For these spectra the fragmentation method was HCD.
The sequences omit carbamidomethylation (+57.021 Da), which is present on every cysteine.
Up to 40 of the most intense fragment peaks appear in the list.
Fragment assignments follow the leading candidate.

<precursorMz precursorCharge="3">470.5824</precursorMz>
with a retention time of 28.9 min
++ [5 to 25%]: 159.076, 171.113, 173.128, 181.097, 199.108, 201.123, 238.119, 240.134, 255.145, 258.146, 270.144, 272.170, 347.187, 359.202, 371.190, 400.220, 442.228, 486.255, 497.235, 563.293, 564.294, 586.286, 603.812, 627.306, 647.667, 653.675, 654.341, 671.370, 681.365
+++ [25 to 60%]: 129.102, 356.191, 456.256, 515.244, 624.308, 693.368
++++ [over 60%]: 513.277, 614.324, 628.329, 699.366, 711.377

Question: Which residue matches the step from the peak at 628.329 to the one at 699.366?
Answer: gap=71.037; residue=alanine (A); residue mass=71.037

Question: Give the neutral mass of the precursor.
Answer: Take the m/z, subtract 1.00728, multiply what remains by 3, and you get 1408.725 Da.

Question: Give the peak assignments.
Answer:
272.170 y2
359.202 y3
456.256 y4
513.277 y5
614.324 y6
711.377 y7
356.191 y7 2+
258.146 b2
400.220 b4
515.244 b5
628.329 b6
699.366 b7
255.145 y2-NH3
693.368 y7-H2O
347.187 y7-H2O 2+
240.134 b2-H2O
497.235 b5-H2O
671.370 a7
159.076 internal TG
171.113 internal PT-CO
181.097 internal PT-H2O
199.108 internal PT
270.144 internal APT
371.190 internal AADL

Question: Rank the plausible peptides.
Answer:
  KEAADLAPTGPSPR: very strong

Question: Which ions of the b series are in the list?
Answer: b2, b4, b5, b6 and b7.

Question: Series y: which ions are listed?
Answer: y2, y3, y4, y5, y6 and y7.

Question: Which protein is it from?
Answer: Protein cramped-like (CRAMP1, Q96RY5), residues 605 to 618.

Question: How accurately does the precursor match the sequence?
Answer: The calculated value is m/z 470.5843, and the resulting error is -4.0 ppm.